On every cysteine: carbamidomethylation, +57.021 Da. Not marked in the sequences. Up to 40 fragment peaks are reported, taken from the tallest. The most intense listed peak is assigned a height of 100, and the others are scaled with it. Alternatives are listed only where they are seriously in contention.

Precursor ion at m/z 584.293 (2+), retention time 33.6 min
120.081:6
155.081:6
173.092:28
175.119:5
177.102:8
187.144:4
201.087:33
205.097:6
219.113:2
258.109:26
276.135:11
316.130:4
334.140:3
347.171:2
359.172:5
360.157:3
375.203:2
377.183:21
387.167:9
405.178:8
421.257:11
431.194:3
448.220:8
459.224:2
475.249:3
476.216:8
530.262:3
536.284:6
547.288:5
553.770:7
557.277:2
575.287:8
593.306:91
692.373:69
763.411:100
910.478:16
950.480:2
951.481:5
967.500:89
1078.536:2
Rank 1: AEGFAVGDFVR
Probability correct: 0.99
Chemical formula: C53H78N14O16
Calculated monoisotopic mass: 1166.5720 Da
Intensity explained: 94%
Bond coverage: 8 of 10
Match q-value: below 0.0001
Source protein: Putative NADP-dependent oxidoreductase YfmJ (yfmJ, A0A0D8FYT8)
Position in protein: 81-91
Species: Ferrimicrobium acidiphilum
Precursor neutral mass: 1166.571 Da
Explained peaks:
120.081 immonium F
173.092 a2
175.119 y1
177.102 int GF-CO
201.087 b2
205.097 int GF
219.113 int FA
258.109 b3
276.135 int GFA
316.130 int EGF-H2O
334.140 int EGF
375.203 int GFAV
377.183 a4
387.167 b4-H2O
405.178 b4
421.257 y3
448.220 a5
475.249 y9-H2O²⁺
476.216 b5
536.284 y4
547.288 a6
557.277 b6-H2O
575.287 b6
593.306 y5
692.373 y6
763.411 y7
910.478 y8
950.480 y9-NH3
967.500 y9
1078.536 y10-H2O

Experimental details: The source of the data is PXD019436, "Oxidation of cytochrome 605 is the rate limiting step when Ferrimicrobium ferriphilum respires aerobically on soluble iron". The material is from Ferrimicrobium acidiphilum DSM 19497. Protein digestion was performed with trypsin. Peptides were fragmented with HCD and the spectra were recorded on Orbitrap Fusion.